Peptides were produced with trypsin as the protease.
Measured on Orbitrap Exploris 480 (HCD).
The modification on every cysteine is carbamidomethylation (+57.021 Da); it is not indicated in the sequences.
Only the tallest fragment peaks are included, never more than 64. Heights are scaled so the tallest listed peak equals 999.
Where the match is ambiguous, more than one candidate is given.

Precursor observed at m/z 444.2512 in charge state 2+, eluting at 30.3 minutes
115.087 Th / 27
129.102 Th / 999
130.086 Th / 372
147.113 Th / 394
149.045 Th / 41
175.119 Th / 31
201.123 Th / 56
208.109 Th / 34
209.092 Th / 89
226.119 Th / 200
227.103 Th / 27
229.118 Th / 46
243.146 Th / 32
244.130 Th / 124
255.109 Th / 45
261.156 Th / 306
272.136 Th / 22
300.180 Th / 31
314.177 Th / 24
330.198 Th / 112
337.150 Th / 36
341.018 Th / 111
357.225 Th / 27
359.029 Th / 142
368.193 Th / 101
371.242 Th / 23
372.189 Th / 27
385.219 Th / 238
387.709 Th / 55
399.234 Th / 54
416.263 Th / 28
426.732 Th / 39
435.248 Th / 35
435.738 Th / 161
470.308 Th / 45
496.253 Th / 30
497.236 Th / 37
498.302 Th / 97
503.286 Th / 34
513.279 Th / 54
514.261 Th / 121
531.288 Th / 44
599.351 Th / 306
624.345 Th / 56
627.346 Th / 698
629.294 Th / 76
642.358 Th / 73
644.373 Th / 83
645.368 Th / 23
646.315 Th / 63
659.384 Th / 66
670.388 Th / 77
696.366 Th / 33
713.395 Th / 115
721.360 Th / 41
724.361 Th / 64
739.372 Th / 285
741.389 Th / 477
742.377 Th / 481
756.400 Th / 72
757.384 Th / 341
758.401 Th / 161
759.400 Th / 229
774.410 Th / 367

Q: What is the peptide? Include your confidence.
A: IDRLENK
How sure: very likely
Close rivals: LDRIENK [long shot]
The sequence fits with Ile and with Leu.

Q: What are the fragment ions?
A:
147.11  y(1)
261.16  y(2)
503.29  y(4)
659.38  y(5)
330.20  y(5)++
774.41  y(6)
387.71  y(6)++
229.12  b(2)
385.22  b(3)
498.30  b(4)
627.35  b(5)
314.18  b(5)++
741.39  b(6)
129.10  y(1)-H2O
130.09  y(1)-NH3
243.15  y(2)-H2O
244.13  y(2)-NH3
372.19  y(3)-H2O
642.36  y(5)-NH3
756.40  y(6)-H2O
757.38  y(6)-NH3
368.19  b(3)-NH3
724.36  b(6)-NH3
201.12  a(2)
357.23  a(3)
470.31  a(4)
599.35  a(5)
713.40  a(6)
435.25  p-H2O++
435.74  p-NH3++
272.14  int(DR)
399.23  int(RLE)
513.28  int(RLEN)
514.26  int(DRLE)

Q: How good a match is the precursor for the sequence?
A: The error is +0.7 ppm, given a calculated m/z of 444.2509.

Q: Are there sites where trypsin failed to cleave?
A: Total missed: 1 (after R3).